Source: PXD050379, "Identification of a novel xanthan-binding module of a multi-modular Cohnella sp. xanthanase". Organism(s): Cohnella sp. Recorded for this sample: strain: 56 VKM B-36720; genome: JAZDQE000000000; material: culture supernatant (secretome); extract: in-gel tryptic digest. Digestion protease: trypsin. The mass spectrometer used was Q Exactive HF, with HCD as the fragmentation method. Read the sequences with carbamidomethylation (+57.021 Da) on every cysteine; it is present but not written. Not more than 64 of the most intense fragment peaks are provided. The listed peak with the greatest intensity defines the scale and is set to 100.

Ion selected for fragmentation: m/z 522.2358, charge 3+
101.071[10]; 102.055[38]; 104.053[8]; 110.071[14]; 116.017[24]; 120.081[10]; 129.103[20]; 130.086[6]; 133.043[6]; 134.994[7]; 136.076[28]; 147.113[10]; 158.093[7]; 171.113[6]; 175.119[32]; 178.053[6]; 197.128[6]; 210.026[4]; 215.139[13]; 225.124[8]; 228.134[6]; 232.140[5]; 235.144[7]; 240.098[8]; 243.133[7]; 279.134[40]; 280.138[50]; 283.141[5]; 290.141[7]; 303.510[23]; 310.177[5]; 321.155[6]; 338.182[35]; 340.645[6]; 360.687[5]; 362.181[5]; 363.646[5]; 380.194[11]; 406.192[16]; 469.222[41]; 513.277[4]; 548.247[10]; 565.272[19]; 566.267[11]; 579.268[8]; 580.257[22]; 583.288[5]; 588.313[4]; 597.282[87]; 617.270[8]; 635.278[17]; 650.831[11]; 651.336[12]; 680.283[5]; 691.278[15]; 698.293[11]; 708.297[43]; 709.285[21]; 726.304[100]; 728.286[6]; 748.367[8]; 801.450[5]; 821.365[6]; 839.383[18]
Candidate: ELHEGCIEQMYR (almost certain)
Molecular formula: C65H101N19O22S2; Calculated monoisotopic mass: 1563.6810 Da; Error: +2.9 ppm; Matched intensity: 42%; Bonds covered: 8 of 11
Fragment assignments: 597.282 y4, 469.222 y3, 102.055 a1, 338.182 y2, 175.119 y1, 136.076 imm. Y, 580.257 y4-17, 839.383 b7, 110.071 imm. H, 215.139 a2, 380.194 b3, 101.071 imm. Q, 548.247 b5-18, 579.268 y4-18, 225.124 b2-18, 104.053 imm. M, 158.093 y1-17, 243.133 b2, 321.155 y2-17, 133.043 imm. C(cam), 821.365 b7-18, 362.181 b3-18, 363.646 b6^2